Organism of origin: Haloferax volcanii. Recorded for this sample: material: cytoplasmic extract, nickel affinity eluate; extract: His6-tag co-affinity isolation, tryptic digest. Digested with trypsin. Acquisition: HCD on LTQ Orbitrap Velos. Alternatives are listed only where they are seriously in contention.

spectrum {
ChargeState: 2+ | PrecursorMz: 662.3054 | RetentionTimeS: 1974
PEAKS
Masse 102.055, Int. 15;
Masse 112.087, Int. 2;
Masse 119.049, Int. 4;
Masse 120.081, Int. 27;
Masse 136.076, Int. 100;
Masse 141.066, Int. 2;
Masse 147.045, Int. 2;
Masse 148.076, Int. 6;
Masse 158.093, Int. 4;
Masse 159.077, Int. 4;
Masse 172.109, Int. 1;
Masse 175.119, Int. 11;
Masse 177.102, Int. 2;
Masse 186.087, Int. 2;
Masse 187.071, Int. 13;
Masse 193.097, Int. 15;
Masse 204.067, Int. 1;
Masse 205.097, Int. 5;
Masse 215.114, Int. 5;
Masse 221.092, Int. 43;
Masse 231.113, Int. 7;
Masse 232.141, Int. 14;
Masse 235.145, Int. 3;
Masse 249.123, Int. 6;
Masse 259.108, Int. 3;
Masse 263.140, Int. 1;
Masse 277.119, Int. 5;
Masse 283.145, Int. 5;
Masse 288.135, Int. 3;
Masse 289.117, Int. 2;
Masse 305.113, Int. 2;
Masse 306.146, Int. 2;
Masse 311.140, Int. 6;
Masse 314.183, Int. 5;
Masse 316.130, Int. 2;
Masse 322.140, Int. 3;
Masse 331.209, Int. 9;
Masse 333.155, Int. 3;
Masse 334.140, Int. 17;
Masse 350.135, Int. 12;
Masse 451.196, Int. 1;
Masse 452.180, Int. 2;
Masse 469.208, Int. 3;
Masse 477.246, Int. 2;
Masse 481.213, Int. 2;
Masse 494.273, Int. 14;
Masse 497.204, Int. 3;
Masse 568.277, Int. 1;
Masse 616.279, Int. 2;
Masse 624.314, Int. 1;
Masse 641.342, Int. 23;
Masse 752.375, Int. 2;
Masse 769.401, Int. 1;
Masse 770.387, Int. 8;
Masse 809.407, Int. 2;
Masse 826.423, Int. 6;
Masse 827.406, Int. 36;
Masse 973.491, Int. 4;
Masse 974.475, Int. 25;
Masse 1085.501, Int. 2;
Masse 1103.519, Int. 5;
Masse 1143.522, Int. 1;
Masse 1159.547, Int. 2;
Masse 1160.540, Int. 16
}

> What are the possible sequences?
YGEFGQ(+0.98)FYVGR
Conf.: 0.98

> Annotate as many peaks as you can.
102.055 Imm-E
112.087 Imm-R-NH3
120.081 Imm-F
136.076 Imm-Y
158.093 y(1)-NH3
159.077 GE-CO internal
175.119 y(1)
177.102 FG-CO internal
187.071 GE internal
193.097 a(2)
205.097 FG internal
215.114 y(2)-NH3
221.092 b(2)
232.141 y(2)
235.145 YV-CO internal
249.123 EF-CO internal
259.108 EF-H2O internal
263.140 YV internal
277.119 EF internal
283.145 FY-CO internal
311.140 FY internal
314.183 y(3)-NH3
316.130 GEF-H2O internal
322.140 a(3)
331.209 y(3)
334.140 GEF internal
350.135 b(3)
469.208 a(4)
477.246 y(4)-NH3
494.273 y(4)
497.204 b(4)
624.314 y(5)-NH3
641.342 y(5)
770.387 y(6)
827.406 y(7)
974.475 y(8)
1085.501 y(9)-H2O
1103.519 y(9)
1143.522 y(10)-NH3
1160.540 y(10)

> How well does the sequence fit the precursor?
Error in ppm: +2.3 (calculated m/z 662.3039).

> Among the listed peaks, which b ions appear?
b2, b3 and b4.